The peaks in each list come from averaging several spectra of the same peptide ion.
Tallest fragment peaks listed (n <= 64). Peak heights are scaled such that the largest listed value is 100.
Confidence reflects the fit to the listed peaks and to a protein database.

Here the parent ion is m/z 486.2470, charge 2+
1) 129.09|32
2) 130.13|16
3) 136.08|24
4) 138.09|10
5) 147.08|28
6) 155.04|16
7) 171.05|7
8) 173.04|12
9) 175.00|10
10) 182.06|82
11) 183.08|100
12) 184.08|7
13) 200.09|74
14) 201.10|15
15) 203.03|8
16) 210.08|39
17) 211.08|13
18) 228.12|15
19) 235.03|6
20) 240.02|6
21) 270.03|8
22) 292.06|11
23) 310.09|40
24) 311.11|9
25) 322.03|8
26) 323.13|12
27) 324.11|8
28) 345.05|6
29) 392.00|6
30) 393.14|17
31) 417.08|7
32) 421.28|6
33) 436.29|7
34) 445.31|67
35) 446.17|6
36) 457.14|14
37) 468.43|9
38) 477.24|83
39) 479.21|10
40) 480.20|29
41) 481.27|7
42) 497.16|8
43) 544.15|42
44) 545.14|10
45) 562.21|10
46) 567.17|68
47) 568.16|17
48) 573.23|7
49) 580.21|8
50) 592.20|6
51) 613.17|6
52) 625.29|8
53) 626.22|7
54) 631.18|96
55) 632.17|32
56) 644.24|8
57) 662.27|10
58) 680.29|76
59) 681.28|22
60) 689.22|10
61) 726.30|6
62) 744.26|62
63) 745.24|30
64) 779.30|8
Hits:
1) QVLSSM[Oxidation]YK (confidence 0.99)
Mods: oxidation on M6; Monoisotopic mass: 970.4794 Da; Bond coverage: 6 of 7; Order not shown by the fragments: Q1-V2
What each peak is: 147.08 [y1] | 310.09 [y2] | 457.14 [y3] | 544.15 [y4] | 631.18 [y5] | 744.26 [y6] | 228.12 [b2] | 662.27 [b6] | 129.09 [y1-H2O] | 292.06 [y2-H2O] | 613.17 [y5-H2O] | 726.30 [y6-H2O] | 210.08 [b2-H2O] | 323.13 [b3-H2O] | 497.16 [b5-H2O] | 644.24 [b6-H2O] | 200.09 [a2] | 477.24 [prec-H2O^2] | 136.08 [imm(Y)] | 545.14 [y4+i] | 632.17 [y5+i] | 745.24 [y6+i]

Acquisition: The sample is from Zea mays. Fragmentation method: HCD. Expect fragment mass errors of up to 0.5 m/z.